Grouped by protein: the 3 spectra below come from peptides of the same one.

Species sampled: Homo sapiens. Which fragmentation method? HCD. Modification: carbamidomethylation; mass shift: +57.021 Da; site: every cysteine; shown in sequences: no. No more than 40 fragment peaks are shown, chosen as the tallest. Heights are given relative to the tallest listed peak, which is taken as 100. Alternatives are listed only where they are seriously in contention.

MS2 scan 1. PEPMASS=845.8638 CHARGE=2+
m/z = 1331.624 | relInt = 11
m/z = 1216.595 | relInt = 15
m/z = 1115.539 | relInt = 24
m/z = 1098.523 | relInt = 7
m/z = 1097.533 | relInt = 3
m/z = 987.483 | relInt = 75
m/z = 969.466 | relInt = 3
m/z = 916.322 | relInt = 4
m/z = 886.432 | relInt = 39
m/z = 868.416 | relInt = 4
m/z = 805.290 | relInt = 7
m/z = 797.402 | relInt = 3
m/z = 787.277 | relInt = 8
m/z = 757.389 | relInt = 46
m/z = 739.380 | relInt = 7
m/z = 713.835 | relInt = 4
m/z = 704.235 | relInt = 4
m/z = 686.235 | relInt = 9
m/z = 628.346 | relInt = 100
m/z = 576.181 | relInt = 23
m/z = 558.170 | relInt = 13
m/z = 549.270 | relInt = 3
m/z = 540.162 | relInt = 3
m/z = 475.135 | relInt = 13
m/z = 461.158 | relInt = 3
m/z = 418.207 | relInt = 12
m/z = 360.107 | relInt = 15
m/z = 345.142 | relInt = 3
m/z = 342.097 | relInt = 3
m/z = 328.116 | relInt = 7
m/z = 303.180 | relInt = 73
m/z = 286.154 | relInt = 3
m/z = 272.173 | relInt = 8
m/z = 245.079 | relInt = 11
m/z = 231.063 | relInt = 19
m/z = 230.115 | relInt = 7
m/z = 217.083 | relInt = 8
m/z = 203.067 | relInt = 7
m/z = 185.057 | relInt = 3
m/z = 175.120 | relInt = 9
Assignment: DDEDTQTEEPLDQR (confidence 0.99)
Assignments: 628.346: y5, 987.483: y8, 303.180: y2, 757.389: y6, 886.432: y7, 1115.539: y9, 576.181: b5, 231.063: b2, 360.107: b3, 1216.595: y10, 475.135: b4, 558.170: b5-18, 418.207: y3, 245.079: internal DE, 1331.624: y11, 175.120: y1, 686.235: b6-18, 787.277: b7-18, 217.083: internal DT, 1098.523: y9-17, 805.290: b7, 203.067: a2, 739.380: y6-18, 230.115: internal TQ, 916.322: b8-18, 868.416: y7-18, 342.097: b3-18, 345.142: internal DTQ, 549.270: y9-18^2, 461.158: internal DEDT, 286.154: y2-17, 1097.533: y9-18, 969.466: y8-18

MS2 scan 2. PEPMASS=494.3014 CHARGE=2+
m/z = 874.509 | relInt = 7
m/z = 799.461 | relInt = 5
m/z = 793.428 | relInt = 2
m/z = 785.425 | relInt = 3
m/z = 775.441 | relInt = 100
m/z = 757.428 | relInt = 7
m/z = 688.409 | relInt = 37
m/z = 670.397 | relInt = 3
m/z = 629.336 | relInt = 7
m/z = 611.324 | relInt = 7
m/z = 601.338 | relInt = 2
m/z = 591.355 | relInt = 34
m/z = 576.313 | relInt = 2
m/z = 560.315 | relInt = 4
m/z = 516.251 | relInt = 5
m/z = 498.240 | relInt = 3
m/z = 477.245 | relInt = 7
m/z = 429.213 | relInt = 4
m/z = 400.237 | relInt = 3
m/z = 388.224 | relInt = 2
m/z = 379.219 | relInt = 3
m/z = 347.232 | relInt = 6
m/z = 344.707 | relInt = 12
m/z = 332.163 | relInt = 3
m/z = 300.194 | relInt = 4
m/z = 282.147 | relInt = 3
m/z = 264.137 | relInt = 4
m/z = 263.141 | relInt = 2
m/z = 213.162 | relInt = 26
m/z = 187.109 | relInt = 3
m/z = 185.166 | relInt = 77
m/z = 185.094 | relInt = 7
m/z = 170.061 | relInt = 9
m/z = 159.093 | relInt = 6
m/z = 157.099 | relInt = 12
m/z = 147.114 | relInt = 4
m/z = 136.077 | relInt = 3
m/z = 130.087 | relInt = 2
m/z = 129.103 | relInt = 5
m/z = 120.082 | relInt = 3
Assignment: LVSPPFSLK (confidence 0.99)
Assignments: 775.441: y7, 185.166: a2, 688.409: y6, 591.355: y5, 213.162: b2, 157.099: internal SP-28, 344.707: y6^2, 185.094: internal SP, 874.509: y8, 757.428: y7-18, 347.232: y3, 129.103: y1-18, 264.137: internal SPP-18, 147.114: y1, 300.194: b3, 120.082: imm. F, 332.163: internal PFS, 670.397: y6-18, 379.219: y7-18^2, 187.109: internal VS, 282.147: internal SPP, 130.087: y1-17, 388.224: y7^2

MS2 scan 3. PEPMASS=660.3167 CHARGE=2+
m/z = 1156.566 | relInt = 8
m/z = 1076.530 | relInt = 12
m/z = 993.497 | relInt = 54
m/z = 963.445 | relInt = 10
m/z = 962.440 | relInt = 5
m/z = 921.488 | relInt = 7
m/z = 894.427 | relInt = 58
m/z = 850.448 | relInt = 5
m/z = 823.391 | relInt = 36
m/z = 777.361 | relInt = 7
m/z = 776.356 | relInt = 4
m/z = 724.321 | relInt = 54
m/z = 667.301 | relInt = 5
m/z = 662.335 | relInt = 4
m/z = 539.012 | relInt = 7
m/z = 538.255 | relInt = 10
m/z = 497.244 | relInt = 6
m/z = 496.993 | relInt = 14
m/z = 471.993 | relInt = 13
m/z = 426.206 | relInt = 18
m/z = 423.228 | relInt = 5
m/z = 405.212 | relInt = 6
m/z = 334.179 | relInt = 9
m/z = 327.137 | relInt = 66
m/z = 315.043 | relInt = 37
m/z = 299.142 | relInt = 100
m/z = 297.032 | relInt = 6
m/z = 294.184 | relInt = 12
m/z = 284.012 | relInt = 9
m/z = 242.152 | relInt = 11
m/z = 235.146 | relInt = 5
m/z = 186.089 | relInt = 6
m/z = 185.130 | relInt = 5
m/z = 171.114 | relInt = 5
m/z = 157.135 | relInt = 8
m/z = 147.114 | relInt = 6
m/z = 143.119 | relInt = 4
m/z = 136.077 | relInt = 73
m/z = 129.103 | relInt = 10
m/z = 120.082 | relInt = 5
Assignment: YYVAVGEDEFK (confidence 0.99)
Assignments: 299.142: a2, 136.077: imm. Y, 327.137: b2, 894.427: y8, 993.497: y9, 724.321: y6, 823.391: y7, 426.206: b3, 294.184: y2, 538.255: y4, 129.103: y1-18, 334.179: internal YVA, 1156.566: y10, 147.114: y1, 497.244: b4, 405.212: y3-18, 171.114: internal VA, 423.228: y3, 667.301: y5, 120.082: imm. F, 143.119: internal VA-28

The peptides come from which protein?
Doublecortin domain-containing protein 2B (DCDC2B, A2VCK2).

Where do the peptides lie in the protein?
LVSPPFSLK (139-147), YYVAVGEDEFK (196-206), DDEDTQTEEPLDQR (306-319).

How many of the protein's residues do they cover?
34 of 349 residues; coverage 10%.